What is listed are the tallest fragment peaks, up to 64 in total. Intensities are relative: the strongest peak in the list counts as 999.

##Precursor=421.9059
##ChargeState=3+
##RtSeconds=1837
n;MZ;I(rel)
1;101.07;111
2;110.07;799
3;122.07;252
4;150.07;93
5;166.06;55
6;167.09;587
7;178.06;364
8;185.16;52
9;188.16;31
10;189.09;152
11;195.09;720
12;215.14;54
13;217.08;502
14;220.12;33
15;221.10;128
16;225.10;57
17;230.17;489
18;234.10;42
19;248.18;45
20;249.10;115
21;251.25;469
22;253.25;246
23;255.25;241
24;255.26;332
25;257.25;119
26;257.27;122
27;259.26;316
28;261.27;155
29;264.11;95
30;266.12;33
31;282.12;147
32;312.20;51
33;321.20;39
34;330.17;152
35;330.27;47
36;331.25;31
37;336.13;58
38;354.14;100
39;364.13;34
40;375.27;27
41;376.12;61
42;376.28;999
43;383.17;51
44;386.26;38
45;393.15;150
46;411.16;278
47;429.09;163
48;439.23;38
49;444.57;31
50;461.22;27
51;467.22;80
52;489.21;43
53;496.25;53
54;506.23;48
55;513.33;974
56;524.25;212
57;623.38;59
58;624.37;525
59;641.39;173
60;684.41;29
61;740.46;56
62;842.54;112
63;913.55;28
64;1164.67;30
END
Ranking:
* GHSELVQHK(tmt) | near certain
Modified residues: a TMT 6/10/11-plex tag on K9 | Calculated mass: 1262.6934 Da | Precursor mass error: +1.9 ppm | Bonds covered: 7 of 8 | Observed mass: 1262.696 Da | Residues whose order the peaks leave open: G1-H2
Labelled peaks:
| m/z | ion |
|---|---|
| 376.28 | y1 |
| 513.33 | y2 |
| 641.39 | y3 |
| 321.20 | y3^2 |
| 740.46 | y4 |
| 195.09 | b2 |
| 282.12 | b3 |
| 411.16 | b4 |
| 524.25 | b5 |
| 623.38 | y3-H2O |
| 624.37 | y3-NH3 |
| 264.11 | b3-H2O |
| 393.15 | b4-H2O |
| 506.23 | b5-H2O |
| 167.09 | a2 |
| 383.17 | a4 |
| 496.25 | a5 |
| 189.09 | int(SE-CO) |
| 217.08 | int(SE) |
| 225.10 | int(HS) |
| 266.12 | int(QH) |
| 330.17 | int(SEL) |
| 336.13 | int(HSE-H2O) |
| 354.14 | int(HSE) |
| 467.22 | int(HSEL) |
| 101.07 | imm. Q |
| 110.07 | imm. H |
| 230.17 | intact tag |

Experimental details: The sample derives from Cyprinodon variegatus. Experimental condition: run type: fraction series; material: liver; sex: male; TMT mix: 5 ethinyl estradiol 100 ng/L pools and 5 solvent control (DMSO) pools; time: 7 days exposure. Digestion of the proteins employed trypsin. Recorded on LTQ Orbitrap Elite.